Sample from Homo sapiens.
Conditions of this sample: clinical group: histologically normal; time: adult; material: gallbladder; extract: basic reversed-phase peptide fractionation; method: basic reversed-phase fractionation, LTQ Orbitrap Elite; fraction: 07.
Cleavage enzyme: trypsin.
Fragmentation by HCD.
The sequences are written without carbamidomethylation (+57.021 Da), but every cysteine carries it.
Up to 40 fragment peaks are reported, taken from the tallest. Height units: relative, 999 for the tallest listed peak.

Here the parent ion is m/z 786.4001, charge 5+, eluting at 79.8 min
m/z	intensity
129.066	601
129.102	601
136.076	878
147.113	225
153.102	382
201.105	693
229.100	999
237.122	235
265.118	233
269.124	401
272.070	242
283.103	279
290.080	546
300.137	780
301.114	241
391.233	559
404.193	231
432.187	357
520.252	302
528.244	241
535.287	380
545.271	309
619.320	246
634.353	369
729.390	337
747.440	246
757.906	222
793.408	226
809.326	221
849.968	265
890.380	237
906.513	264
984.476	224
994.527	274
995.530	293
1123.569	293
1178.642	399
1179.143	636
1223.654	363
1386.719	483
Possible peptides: {"ECPEGHVVTYTPMAPGNYLIAIKYGGPQHIVGSPFK": "fairly high, 90%"}
Modifications: only the fixed ones
Mass error: +3.9 ppm
Explained intensity: 78%
From protein: Filamin-C (FLNC, Q14315)
Species: Homo sapiens
Peak assignments: 129.10 y1-18; 136.08 imm(Y); 147.11 y1; 201.11 int. PM-28; 229.10 int. PM; 237.12 int. TY-28; 265.12 int. TY; 269.12 int. PGN; 272.07 b2-18; 290.08 b2; 300.14 int. PMA; 391.23 y3; 432.19 int. PGNY; 520.25 int. PEGHV; 535.29 y5; 545.27 int. PGNYL; 619.32 int. PEGHVV; 634.35 y6; 747.44 y7; 757.91 y14^2; 809.33 b7; 849.97 y16^2; 890.38 b8-18; 906.51 y17^2; 995.53 y9-17; 1178.64 y22^2; 1179.14 y22^2 M+1; 1223.65 y12; 1386.72 y13